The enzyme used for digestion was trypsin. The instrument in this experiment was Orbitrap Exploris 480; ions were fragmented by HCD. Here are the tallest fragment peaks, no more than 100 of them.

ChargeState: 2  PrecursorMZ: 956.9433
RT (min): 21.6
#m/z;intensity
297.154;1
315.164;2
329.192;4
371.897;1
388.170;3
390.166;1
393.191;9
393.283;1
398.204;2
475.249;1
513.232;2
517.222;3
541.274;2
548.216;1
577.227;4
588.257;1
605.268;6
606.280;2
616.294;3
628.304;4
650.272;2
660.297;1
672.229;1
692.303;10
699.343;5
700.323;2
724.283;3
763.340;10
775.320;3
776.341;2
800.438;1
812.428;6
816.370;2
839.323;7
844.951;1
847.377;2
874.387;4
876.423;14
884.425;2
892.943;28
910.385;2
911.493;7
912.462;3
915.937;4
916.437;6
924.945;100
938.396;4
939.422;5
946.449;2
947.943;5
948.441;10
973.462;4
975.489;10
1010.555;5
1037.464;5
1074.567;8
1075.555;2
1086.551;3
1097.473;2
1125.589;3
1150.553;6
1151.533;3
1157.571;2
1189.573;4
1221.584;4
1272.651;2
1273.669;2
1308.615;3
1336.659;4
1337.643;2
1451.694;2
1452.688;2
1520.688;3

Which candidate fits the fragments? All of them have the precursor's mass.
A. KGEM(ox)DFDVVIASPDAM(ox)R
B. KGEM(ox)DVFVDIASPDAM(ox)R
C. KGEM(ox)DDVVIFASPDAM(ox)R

Answer: A (KGEM(ox)DFDVVIASPDAM(ox)R). b and y ions that find a matching peak: 20 for A, 14 for B and 12 for C.

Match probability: 99%
What each peak is: {"393.191": "y(3)", "605.268": "y(5)", "692.303": "y(6)", "763.340": "y(7)", "876.423": "y(8)", "975.489": "y(9)", "1074.567": "y(10)", "1189.573": "y(11)", "1336.659": "y(12)", "1451.694": "y(13)", "315.164": "b(3)", "577.227": "b(5)", "724.283": "b(6)", "839.323": "b(7)", "938.396": "b(8)", "1037.464": "b(9)", "1150.553": "b(10)", "1221.584": "b(11)", "1308.615": "b(12)", "1520.688": "b(14)", "329.192": "y(3)-CH4SO", "541.274": "y(5)-CH4SO", "628.304": "y(6)-CH4SO", "699.343": "y(7)-CH4SO", "812.428": "y(8)-CH4SO", "911.493": "y(9)-CH4SO", "1125.589": "y(11)-CH4SO", "1272.651": "y(12)-CH4SO", "297.154": "b(3)-H2O", "398.204": "b(4)-CH4SO", "513.232": "b(5)-CH4SO", "660.297": "b(6)-CH4SO", "775.320": "b(7)-CH4SO", "874.387": "b(8)-CH4SO", "973.462": "b(9)-CH4SO", "1086.551": "b(10)-CH4SO", "924.945": "p-CH4SO++", "947.943": "p-H2O++", "948.441": "p-NH3++", "1452.688": "y(13) isotope"}